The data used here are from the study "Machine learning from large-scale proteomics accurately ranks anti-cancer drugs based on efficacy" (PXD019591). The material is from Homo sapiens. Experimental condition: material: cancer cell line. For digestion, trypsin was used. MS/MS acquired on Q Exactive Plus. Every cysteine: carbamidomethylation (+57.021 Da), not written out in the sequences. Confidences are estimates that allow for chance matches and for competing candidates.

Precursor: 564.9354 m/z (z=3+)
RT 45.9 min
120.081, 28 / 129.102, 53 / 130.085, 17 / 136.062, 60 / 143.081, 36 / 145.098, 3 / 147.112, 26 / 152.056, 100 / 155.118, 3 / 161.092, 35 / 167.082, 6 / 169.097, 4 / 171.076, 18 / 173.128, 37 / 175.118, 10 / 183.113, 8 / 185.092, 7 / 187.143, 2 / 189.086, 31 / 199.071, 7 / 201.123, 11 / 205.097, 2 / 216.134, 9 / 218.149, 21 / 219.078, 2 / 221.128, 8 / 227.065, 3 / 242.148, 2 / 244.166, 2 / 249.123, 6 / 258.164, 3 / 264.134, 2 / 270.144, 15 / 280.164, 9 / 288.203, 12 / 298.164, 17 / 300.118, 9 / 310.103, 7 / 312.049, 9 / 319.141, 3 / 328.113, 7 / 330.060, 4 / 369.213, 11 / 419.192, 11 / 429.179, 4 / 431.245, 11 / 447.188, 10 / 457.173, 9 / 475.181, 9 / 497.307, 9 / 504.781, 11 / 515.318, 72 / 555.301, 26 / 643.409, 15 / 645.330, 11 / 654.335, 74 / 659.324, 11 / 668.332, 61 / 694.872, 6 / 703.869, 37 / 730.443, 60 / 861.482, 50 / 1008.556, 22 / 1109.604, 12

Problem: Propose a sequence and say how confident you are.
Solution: STVS[+79.9663]ETFMSKPSIAK 0.99

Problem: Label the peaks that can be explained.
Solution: 654.335 y12-H3PO4++, 515.318 y5+, 730.443 y7+, 129.102 y1-H2O+, 861.482 y8+, 703.869 y13-H3PO4++, 161.092 a2+, 189.086 b2+, 120.081 imm(F), 555.301 y10++, 147.112 y1+, 1008.556 y9+, 218.149 y2+, 171.076 b2-H2O+, 130.085 y1-NH3+, 643.409 y6+, 270.144 b3-H2O+, 1109.604 y10+, 201.123 y2-NH3+, 504.781 y9++, 431.245 y8++, 369.213 internal PSIA, 497.307 y5-H2O+, 216.134 internal SK, 221.128 internal TF-CO, 185.092 internal PS, 167.082 internal PS-H2O, 249.123 internal TF, 258.164 y5++, 219.078 internal MS